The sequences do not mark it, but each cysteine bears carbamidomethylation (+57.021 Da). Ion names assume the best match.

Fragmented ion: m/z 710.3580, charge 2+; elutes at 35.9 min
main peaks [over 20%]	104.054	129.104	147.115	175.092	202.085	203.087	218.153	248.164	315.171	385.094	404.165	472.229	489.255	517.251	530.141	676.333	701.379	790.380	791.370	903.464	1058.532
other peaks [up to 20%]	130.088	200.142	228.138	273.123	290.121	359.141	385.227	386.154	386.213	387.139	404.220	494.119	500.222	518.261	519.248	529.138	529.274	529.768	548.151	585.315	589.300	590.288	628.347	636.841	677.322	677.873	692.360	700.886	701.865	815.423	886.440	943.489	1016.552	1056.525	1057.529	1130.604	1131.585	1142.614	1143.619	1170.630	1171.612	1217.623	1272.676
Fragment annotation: imm(M) (104.054), y1-H2O (129.104), y1-NH3 (130.088), y1 (147.115), a2 (175.092), y2-H2O (200.142), SN internal (202.085), b2 (203.087), y2 (218.153), NI internal (228.138), ASN internal (273.123), b3 (290.121), SNI internal (315.171), b4-H2O (386.154), b4-NH3 (387.139), b4 (404.165), y4 (404.220), a5 (489.255), b5-NH3 (500.222), b5 (517.251), y5 (518.261), y6 (589.300), y7 (676.333), y8 (790.380), y9-NH3 (886.440), y9 (903.464), y10 (1016.552), y11 (1130.604), y12 (1217.623)
Top candidate: MASNIINSANGEAK
Posterior probability: 0.99
Alternatives: -
Modified residues: none
Chemical formula: C57H98N18O22S
Intensity explained: 58%
Cleavages seen: 11 of 13
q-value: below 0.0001
Observed mass: 1418.701 Da

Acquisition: Digested with trypsin. Fragmentation by HCD; spectra measured on Q Exactive HF-X.